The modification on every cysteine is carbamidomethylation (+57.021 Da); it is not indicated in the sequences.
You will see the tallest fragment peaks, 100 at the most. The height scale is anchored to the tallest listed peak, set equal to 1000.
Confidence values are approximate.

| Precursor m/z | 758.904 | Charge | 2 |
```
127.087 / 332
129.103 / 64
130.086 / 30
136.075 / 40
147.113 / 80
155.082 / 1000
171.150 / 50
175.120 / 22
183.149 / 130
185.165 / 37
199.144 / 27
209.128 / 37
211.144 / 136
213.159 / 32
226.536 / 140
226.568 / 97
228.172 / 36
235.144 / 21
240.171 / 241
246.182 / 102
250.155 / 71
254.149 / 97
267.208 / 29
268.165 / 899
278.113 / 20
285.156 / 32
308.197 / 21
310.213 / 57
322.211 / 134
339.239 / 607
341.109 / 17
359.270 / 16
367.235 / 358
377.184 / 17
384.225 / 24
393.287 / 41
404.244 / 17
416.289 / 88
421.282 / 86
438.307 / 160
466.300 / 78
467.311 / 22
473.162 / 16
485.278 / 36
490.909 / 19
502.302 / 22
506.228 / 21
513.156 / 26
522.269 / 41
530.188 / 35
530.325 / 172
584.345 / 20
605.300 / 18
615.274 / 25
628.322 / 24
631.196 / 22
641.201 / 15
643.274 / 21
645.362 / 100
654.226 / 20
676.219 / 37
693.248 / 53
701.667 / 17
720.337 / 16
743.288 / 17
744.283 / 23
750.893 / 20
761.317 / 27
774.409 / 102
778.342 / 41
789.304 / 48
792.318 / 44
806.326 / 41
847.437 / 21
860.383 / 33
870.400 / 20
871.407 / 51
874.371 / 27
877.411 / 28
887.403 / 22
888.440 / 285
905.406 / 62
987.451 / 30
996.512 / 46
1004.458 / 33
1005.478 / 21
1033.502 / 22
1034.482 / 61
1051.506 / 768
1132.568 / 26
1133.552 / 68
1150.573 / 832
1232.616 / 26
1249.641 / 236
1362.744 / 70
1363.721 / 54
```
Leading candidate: GPLVVYNEDNGIVK - very high, 99%
Modified residues: none
Molecular formula: C68H109N17O22
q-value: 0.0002
Precursor neutral mass: 1515.793 Da
Order not shown by the fragments: G1-P2
Ion assignments:
155.08	b(2)
268.17	b(3)
1150.57	y(10)
1051.51	y(9)
339.24	a(4)
367.24	b(4)
127.09	a(2)
888.44	y(8)
240.17	a(3)
1249.64	y(11)
530.33	y(5)
438.31	a(5)
211.14	internal-PL
183.15	internal-PL-CO
246.18	y(2)
774.41	y(7)
645.36	y(6)
416.29	y(4)
147.11	y(1)
466.30	b(5)
250.16	b(3)-H2O
1362.74	y(12)
1133.55	y(10)-NH3
129.10	y(1)-H2O
1034.48	y(9)-NH3
310.21	internal-PLV
871.41	y(8)-NH3
171.15	internal-VV-CO
136.08	imm. Y
185.17	internal-LV-CO
228.17	y(2)-H2O
285.16	internal-NGI
213.16	internal-LV
130.09	y(1)-NH3
199.14	internal-VV
1132.57	y(10)-H2O
1232.62	y(11)-NH3
628.32	y(6)-NH3
384.23	internal-NGIV
1033.50	y(9)-H2O
506.23	internal-VYNE
278.11	internal-YN
377.18	internal-VYN
473.16	internal-NEDN
359.27	y(3)

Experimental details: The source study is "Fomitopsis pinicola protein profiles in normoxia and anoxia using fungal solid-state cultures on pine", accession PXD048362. The sample comes from Fomitopsis pinicola. Enzyme: trypsin. Mass spectrometer: Orbitrap Exploris 480.